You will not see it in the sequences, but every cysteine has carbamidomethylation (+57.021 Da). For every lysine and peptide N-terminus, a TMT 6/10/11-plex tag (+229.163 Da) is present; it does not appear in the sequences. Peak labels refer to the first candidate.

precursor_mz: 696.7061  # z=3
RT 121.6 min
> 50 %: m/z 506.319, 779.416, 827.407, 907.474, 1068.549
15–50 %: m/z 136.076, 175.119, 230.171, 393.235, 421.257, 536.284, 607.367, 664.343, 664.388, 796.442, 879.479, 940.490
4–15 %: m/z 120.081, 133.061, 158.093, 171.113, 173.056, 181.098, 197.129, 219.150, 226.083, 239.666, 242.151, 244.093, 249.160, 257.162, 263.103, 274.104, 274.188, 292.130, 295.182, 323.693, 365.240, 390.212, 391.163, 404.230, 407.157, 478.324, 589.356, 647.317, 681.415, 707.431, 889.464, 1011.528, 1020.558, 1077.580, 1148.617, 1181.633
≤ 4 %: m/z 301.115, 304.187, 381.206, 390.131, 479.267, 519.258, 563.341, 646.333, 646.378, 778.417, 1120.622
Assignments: 175.119 is y1 +R, 274.188 is y2 +V, 421.257 is y3 +F, 536.284 is y4 +D, 664.343 is y5 +Q, 827.407 is y6 +Y, 940.490 is y7 +L, 1011.528 is y8 +A, 1068.549 is y9 +G, 1181.633 is y10 +L, 393.235 is b1 +Y, 506.319 is b2 +I, 607.367 is b3 +T, 664.388 is b4 +G, 779.416 is b5 +D, 907.474 is b6 +Q, 1020.558 is b7 +L, 1077.580 is b8 +G, 1148.617 is b9 +A, 158.093 is y1-NH3, 257.162 is y2-NH3, 404.230 is y3-NH3, 519.258 is y4-NH3, 646.333 is y5-H2O, 647.317 is y5-NH3, 589.356 is b3-H2O, 646.378 is b4-H2O, 889.464 is b6-H2O, 365.240 is a1, 478.324 is a2, 879.479 is a6, 1120.622 is a9, 171.113 is int(LG), 173.056 is int(GD), 242.151 is int(QL), 244.093 is int(DQ), 263.103 is int(DF), 274.104 is int(TGD), 292.130 is int(YQ), 301.115 is int(GDQ), 391.163 is int(QDF), 407.157 is int(YQD), 120.081 is imm(F), 136.076 is imm(Y), 230.171 is intact tag
Candidates, best first:
- YITGDQLGALYQDFVR [0.99]
Calculated mass: 2087.0890 Da; Backbone bonds with an ion: 15 of 15; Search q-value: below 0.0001; Source protein: Gamma-enolase (Eno2, P17183); Location: 270-285; Protein's organism: Mus musculus; Order not shown by the fragments: none

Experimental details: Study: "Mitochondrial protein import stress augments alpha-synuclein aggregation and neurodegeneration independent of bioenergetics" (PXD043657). The sample comes from Mus musculus. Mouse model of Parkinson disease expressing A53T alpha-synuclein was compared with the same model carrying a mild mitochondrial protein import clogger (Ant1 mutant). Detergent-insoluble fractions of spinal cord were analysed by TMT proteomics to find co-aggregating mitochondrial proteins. Recorded for this sample: material: spinal cord, Triton X-100 insoluble fraction; extract: 0.5% Triton X-100 insoluble fraction. The proteins had been digested by trypsin. Acquired on Orbitrap Fusion Lumos.